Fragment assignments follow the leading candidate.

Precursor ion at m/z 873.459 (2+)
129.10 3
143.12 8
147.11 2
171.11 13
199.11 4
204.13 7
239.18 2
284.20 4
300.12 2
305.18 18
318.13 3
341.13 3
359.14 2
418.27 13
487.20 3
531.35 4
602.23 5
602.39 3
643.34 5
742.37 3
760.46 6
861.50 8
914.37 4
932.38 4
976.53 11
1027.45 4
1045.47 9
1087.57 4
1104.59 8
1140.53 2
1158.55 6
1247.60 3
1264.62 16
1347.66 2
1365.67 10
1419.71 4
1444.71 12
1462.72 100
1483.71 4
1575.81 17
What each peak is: 147.11: y1 +K; 204.13: y2 +G; 305.18: y3 +T; 418.27: y4 +I; 531.35: y5 +I; 602.39: y6 +A; 760.46: y8 +GT; 861.50: y9 +T; 976.53: y10 +D; 1104.59: y11 +Q; 1264.62: y12 +C(cam); 1365.67: y13 +T; 1462.72: y14 +P; 1575.81: y15 +L; 171.11: b2 +GI; 284.20: b3 +L; 129.10: y1-H2O; 1087.57: y11-NH3; 1247.60: y12-NH3; 1347.66: y13-H2O; 1444.71: y14-H2O; 143.12: a2; 199.11: int PT; 341.13: int PTC(cam)-H2O; 359.14: int PTC(cam); 487.20: int PTC(cam)Q; 602.23: int PTC(cam)QD
Sequence: GILPTC(cam)QDTGTAIITGK
Confidence in the match: 0.99
Modifications: carbamidomethylation on C6
Molecular formula: C74H128N20O26S
Explained intensity: 85%
Bond coverage: 14 of 16
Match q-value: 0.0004
Residues the ladder does not order: G1-I2, G10-T11

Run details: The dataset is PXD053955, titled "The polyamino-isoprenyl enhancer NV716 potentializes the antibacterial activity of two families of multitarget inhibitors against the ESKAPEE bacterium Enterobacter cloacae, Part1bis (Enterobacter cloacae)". Origin (species): Enterobacter cloacae. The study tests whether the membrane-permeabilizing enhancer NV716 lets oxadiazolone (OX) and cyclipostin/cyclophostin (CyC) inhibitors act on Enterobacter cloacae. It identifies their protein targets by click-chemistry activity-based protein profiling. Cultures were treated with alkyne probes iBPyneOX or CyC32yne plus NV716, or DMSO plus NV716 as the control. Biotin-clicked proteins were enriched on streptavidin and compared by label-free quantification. Conditions of this sample: strain: ATCC 23355; material: cell lysate; extract: streptavidin enrichment of click-labelled proteins. Peptides were produced with trypsin as the protease. MS used: Q Exactive Plus. These are deconvoluted peaks, so an ion of higher charge, the precursor included, can appear at its 1+ m/z.